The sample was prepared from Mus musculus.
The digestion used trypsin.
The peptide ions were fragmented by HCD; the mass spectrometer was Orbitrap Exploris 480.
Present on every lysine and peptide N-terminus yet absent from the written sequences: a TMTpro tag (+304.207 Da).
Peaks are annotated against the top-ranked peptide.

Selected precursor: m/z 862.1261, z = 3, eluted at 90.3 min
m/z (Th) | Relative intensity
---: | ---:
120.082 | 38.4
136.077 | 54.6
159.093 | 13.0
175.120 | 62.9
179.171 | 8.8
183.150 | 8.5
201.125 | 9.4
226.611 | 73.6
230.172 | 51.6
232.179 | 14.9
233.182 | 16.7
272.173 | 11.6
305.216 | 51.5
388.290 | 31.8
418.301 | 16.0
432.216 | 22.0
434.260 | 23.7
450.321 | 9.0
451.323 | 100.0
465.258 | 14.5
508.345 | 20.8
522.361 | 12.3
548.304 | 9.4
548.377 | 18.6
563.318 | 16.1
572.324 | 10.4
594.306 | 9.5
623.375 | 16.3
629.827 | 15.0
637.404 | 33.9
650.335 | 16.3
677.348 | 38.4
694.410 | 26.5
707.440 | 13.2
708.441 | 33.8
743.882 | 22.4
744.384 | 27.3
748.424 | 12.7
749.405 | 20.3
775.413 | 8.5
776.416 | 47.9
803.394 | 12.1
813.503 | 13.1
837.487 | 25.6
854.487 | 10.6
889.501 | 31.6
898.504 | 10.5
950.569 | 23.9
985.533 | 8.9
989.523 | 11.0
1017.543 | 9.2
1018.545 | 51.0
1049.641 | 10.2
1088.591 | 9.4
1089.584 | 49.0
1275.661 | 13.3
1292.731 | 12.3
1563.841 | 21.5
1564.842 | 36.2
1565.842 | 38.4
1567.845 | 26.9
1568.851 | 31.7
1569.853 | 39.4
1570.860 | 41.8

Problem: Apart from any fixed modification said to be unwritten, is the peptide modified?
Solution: No modification to report.

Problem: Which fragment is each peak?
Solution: 451.323 y1+ +K, 694.410 y3+ +NE, 898.504 y5+ +GF, 985.533 y6+ +S, 432.216 b5++, 594.306 b9++, 629.827 b10++ +A, 743.882 b12++ +ID, 120.082 immonium F, 305.216 tag ion, 744.384 b12++ iso1

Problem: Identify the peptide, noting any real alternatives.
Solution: GDRDDGPAVAIDLSGFNEK
Certainty: secure
Other possibilities: none

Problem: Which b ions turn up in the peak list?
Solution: b5, b9, b10 and b12.

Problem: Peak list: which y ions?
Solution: y1, y3, y5 and y6.

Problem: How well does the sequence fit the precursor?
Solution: The calculated m/z equals 862.1215; accordingly, the error equals +5.4 ppm.